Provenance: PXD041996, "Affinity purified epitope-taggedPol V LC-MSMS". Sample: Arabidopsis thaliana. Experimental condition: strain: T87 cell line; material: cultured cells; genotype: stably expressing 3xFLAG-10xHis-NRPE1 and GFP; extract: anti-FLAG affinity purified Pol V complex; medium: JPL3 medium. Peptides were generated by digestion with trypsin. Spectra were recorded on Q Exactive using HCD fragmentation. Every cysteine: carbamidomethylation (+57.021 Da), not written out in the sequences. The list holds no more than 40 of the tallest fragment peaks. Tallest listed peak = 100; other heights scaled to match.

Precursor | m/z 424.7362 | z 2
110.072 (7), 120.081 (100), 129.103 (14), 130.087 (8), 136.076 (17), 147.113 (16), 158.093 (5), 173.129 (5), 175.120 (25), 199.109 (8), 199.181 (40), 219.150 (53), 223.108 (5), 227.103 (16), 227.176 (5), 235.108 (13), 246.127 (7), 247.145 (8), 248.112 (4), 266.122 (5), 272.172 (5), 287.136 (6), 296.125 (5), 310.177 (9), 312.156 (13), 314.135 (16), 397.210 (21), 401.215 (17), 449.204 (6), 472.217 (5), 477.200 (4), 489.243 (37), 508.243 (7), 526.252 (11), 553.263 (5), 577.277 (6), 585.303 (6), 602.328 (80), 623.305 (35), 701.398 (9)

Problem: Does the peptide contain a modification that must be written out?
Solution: None.

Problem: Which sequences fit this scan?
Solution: FVIGQER (confidence 98%)

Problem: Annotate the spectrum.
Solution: imm. F (120.08) | y(1)-NH3 (158.09) | y(1) (175.12) | a(2) (219.15) | b(2) (247.15) | y(2)-NH3 (287.14) | y(4)-NH3 (472.22) | y(4) (489.24) | y(5)-NH3 (585.30) | y(5) (602.33) | y(6) (701.40)